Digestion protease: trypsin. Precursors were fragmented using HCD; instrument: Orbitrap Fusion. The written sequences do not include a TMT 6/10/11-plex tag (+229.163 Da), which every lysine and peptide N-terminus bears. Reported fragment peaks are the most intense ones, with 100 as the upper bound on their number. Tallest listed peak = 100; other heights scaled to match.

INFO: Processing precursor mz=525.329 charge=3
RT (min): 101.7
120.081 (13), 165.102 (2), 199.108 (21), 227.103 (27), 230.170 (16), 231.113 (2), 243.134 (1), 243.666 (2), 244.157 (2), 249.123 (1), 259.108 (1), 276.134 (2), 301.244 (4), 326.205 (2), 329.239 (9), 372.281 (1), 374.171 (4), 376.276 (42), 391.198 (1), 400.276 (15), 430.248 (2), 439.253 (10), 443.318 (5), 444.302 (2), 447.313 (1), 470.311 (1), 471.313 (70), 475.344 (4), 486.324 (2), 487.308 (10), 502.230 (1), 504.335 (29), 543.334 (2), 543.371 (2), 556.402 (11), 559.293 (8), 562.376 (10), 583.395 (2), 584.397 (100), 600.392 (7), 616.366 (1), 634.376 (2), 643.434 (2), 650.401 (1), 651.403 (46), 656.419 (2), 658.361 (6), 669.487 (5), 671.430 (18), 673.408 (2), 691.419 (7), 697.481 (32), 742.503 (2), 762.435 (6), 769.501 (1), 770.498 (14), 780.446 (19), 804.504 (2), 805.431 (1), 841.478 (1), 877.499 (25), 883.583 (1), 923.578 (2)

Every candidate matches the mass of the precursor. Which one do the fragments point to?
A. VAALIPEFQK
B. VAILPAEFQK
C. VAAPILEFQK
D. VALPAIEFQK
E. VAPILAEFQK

The answer is A. In terms of matched b and y ions, the counts are 13 for A, 8 for B, 9 for C, 8 for D and 8 for E.

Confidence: 99%
Fragment assignments:
- 120.081: imm(F)
- 199.108: int. PE-CO
- 227.103: int. PE
- 230.170: intact tag
- 244.157: y2-NH3 2+
- 276.134: int. FQ
- 301.244: a1
- 326.205: y3 2+
- 329.239: b1
- 372.281: a2
- 374.171: int. PEF
- 376.276: y1
- 400.276: b2
- 430.248: y5-H2O 2+
- 439.253: y5 2+
- 443.318: a3
- 471.313: b3
- 486.324: y2-H2O
- 487.308: y2-NH3
- 502.230: int. PEFQ
- 504.335: y2
- 543.334: y7-H2O 2+
- 556.402: a4
- 584.397: b4
- 634.376: y3-NH3
- 651.403: y3
- 669.487: a5
- 697.481: b5
- 762.435: y4-H2O
- 780.446: y4
- 877.499: y5
- 923.578: b7